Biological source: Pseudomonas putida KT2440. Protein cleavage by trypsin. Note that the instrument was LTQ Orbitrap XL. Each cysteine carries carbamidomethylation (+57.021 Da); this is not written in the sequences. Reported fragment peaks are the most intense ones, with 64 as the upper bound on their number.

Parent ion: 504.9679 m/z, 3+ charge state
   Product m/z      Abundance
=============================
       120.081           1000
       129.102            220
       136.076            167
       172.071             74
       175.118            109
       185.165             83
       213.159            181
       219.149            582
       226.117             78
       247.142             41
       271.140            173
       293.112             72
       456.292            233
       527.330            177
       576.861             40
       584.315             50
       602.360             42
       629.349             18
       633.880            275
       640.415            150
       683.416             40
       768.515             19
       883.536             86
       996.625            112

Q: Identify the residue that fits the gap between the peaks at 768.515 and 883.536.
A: Between the peaks lies a gap of 115.021, matching aspartate (D), for which the residue mass is 115.027.

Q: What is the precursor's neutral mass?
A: First m/z − 1.00728, then × 3: 1511.882 Da.

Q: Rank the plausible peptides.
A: FVNGVLDKLAPALR - 99%

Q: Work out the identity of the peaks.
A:
  175.118 y1
  456.292 y4
  527.330 y5
  640.415 y6
  768.515 y7
  883.536 y8
  996.625 y9
  576.861 y11 2+
  633.880 y12 2+
  683.416 y13 2+
  247.142 b2
  219.149 a2
  172.071 int(NG)
  185.165 int(VL-CO)
  213.159 int(VL)
  271.140 int(VNG)
  120.081 imm. F

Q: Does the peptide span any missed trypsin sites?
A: n = 1; after K8.